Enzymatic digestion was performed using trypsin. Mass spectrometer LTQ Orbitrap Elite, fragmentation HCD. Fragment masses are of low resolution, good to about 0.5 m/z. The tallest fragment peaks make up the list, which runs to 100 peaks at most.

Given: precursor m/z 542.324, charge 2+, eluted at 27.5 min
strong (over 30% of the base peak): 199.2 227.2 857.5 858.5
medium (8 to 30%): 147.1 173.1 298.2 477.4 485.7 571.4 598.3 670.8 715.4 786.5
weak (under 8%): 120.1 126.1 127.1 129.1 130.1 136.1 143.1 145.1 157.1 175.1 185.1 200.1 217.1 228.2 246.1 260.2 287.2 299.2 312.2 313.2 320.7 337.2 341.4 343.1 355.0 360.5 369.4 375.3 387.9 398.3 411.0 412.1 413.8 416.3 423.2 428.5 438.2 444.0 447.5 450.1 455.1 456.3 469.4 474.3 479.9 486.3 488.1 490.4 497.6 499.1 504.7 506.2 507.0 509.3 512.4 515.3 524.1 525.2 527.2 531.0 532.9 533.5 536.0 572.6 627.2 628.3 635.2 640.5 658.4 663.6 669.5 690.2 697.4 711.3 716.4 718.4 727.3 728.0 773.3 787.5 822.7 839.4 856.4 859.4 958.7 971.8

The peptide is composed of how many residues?
Peptide length = 11 residues.

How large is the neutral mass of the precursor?
Neutral mass = 2 × (m/z − 1.00728) = 1082.633 Da.

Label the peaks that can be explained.
147.1: y(1) +K, 260.2: y(2) +L, 375.3: y(3) +D, 474.3: y(4) +V, 571.4: y(5) +P, 658.4: y(6) +S, 715.4: y(7) +G, 786.5: y(8) +A, 857.5: y(9) +A, 485.7: y(10)^2+ +I, 227.2: b(2) +LI, 298.2: b(3) +A, 129.1: y(1)-H2O, 697.4: y(7)-H2O, 199.2: a(2), 341.4: a(4), 572.6: y(5) 13C, 716.4: y(7) 13C, 787.5: y(8) 13C, 858.5: y(9) 13C

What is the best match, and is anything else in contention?
LIAAGSPVDLK [confident]

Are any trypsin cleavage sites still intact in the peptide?
Missed cleavages: none.

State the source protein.
UvrABC system protein A (Ccel_2342, B8I5E2, Ruminiclostridium cellulolyticum), residues 761 to 771.

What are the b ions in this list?
b2 and b3.

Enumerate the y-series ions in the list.
y1, y2, y3, y4, y5, y6, y7, y8, y9 and y10.